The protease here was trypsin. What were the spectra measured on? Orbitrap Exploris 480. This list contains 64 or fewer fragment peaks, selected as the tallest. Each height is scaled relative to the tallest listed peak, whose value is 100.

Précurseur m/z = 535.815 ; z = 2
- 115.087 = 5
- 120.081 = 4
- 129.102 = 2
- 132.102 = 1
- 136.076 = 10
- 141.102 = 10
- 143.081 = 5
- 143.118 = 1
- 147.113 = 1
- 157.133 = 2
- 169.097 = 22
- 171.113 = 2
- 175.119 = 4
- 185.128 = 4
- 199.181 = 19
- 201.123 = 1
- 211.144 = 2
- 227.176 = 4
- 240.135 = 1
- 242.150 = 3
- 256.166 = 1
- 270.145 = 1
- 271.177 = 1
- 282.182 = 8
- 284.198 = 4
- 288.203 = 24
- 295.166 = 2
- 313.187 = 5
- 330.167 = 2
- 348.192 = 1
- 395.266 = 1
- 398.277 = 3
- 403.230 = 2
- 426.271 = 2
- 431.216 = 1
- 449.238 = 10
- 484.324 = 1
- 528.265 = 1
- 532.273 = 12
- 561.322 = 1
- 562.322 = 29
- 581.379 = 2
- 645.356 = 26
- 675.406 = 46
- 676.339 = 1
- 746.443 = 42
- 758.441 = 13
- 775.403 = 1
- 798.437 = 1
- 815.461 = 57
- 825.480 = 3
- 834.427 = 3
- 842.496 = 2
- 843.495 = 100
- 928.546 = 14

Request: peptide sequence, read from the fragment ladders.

The precursor, m/z 535.815 with charge state 2+, has neutral mass 1069.615 Da.

y ladder, read from the C-terminal end, beginning with water plus a proton (19.018):
y1 175.119: +156.101 = R
y2 288.203: +113.084 = L/I
y3 403.230: +115.027 = D
y4 532.273: +129.043 = E
y5 645.356: +113.083 = L/I
y6 758.441: +113.085 = L/I
y7 815.461: +57.020 = G
y8 928.546: +113.085 = L/I
End of the y ladder to MH+: 142.08 = a mass that would fit A + A

b series (read from the N-terminus; start 1.007, a proton):
b2 143.081: +142.074 = a mass that would fit A + A
b3 256.166: +113.085 = L/I
b4 313.187: +57.021 = G
b5 426.271: +113.084 = L/I

The steps fix <gap 142.074>LGLLEDLR, where a mass stands for residues that they leave open. Any L could be I.

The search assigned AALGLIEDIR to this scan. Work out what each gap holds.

- AA: calculated 142.074, observed 142.074
Total: 1069.613 Da calculated, 1069.615 Da from the precursor.

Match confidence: 0.99
Fragment ions:
y1	175.119
y2	288.203
y3	403.230
y4	532.273
y5	645.356
y6	758.441
y7	815.461
y8	928.546
b2	143.081
b3	256.166
b4	313.187
b5	426.271
y2-NH3	271.177
y7-NH3	798.437
a2	115.087
a5	398.277
internal ALG	242.150
internal LGL	284.198